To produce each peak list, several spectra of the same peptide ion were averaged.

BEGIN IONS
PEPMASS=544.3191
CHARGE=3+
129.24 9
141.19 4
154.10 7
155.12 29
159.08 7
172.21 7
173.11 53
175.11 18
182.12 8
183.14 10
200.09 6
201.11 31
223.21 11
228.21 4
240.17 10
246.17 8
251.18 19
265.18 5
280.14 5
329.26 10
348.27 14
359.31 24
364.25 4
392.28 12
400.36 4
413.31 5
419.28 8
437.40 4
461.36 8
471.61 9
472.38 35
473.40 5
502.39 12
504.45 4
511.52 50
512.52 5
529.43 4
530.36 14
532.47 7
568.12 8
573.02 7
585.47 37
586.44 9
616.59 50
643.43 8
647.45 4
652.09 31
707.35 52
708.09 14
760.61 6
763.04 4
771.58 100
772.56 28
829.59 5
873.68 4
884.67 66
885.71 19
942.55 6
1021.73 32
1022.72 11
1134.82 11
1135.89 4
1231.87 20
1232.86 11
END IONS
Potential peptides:
1. AEQAPLHLWLIIAR (very strong, 99%)
Modified residues: none | Share of listed intensity explained: 67% | Cleavages seen: 12 of 13
What each peak is:
159.08  W immonium
173.11  a2
175.11  y1
183.14  b2-H2O
201.11  b2
228.21  y2-H2O
246.17  y2
329.26  b3
359.31  y3
400.36  b4
472.38  y4
473.40  y4 iso1
511.52  y8++
568.12  y9++
585.47  y5
586.44  y5 iso1
616.59  y10++
652.09  y11++
771.58  y6
772.56  y6 iso1
884.67  y7
885.71  y7 iso1
1021.73  y8
1022.72  y8 iso1
1134.82  y9
1135.89  y9 iso1
1231.87  y10
1232.86  y10 iso1

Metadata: Source species: Zea mays. Note that fragmentation was by HCD. Fragment tolerance: 0.5 m/z.